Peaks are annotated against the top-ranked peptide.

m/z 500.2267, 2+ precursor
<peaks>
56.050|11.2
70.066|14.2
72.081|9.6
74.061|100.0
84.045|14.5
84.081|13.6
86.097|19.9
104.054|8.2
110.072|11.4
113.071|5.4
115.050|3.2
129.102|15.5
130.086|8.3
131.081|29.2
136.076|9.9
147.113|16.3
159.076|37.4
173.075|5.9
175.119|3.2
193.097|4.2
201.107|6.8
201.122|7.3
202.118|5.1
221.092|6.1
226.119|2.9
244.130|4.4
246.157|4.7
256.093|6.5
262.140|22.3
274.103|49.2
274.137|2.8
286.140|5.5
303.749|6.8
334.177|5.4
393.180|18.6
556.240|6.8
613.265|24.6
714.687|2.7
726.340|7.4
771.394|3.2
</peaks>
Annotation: {"y1 +K": 147.11, "y2 +D": 262.14, "y3 +M": 393.18, "y4 +Y": 556.24, "y5 +G": 613.27, "b2 +TG": 159.08, "b3 +D": 274.10, "y1-18": 129.10, "y1-17": 130.09, "y2-18": 244.13, "b3-18": 256.09, "a1": 74.06, "a2": 131.08, "int GY-28": 193.10, "int GY": 221.09, "int GDL": 286.14, "int LGY": 334.18, "immonium K-17": 84.08, "immonium L/I": 86.10, "immonium M": 104.05, "immonium Y": 136.08}
First choice: TGDLGYMDK (99%)
Modifications: none
Calculated mass: 998.4379 Da
Precursor mass error: +0.9 ppm
Intensity explained: 76%
Bonds covered: 7 of 8
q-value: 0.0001
Protein match: D-alanine--D-alanyl carrier protein ligase (dltA, A0ABN9YRP7)
Location: 382-390
Stretches of unproven order: T1-G2

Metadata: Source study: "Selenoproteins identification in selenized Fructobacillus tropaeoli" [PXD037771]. The sample was sourced from Fructobacillus tropaeoli. Cell-free extract separated by SEC (Superdex 200) with ICP-MS detection of Se; main peak collected, reduced (DTT), alkylated (iodoacetamide), trypsin digested on filter; nanoLC C18 90 min gradient, Q Exactive HF MS/MS. Sample conditions: strain: CRL 2034; material: cell-free extract; medium: MRSf; time: 24 h growth; extract: size-exclusion chromatography selenium peak fraction, trypsin digest. Digestion was done with trypsin. Which instrument and fragmentation? Q Exactive HF and HCD.